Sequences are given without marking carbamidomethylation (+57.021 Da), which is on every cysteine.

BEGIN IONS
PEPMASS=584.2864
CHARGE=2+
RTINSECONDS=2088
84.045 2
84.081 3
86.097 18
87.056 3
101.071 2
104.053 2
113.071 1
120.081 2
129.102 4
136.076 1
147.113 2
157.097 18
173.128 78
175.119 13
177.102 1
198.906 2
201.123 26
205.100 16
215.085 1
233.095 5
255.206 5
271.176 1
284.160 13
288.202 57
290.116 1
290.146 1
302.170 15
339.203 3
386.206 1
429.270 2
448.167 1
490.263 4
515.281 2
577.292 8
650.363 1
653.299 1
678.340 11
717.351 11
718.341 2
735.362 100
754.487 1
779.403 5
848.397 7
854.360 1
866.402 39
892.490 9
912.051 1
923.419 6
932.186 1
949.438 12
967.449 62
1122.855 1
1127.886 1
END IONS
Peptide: SITMGTSSDIR
Match probability: 99%
Molecular formula: C46H82N14O19S | Calculated monoisotopic mass: 1166.5601 Da | Bond coverage: 8 of 10 | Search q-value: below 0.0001 | Neutral mass: 1166.558 Da
Peak labels: 86.097: L/I immonium, 104.053: M immonium, 173.128: a2+, 175.119: y1+, 201.123: b2+, 205.100: int. TM-CO, 215.085: int. TM-H2O, 233.095: int. TM, 271.176: y2-NH3+, 284.160: b3-H2O+, 288.202: y2+, 290.116: int. TMG, 302.170: b3+, 386.206: y3-NH3+, 490.263: y4+, 577.292: y5+, 678.340: y6+, 717.351: y7-H2O+, 718.341: y7-NH3+, 735.362: y7+, 848.397: y8-H2O+, 866.402: y8+, 949.438: y9-H2O+, 967.449: y9+

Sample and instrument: Taxon: Schistosoma mansoni. The sample: material: esophageal fragment of adult worm; time: adult, 45 days after mouse infection. Protease: trypsin. The data come from Q Exactive HF.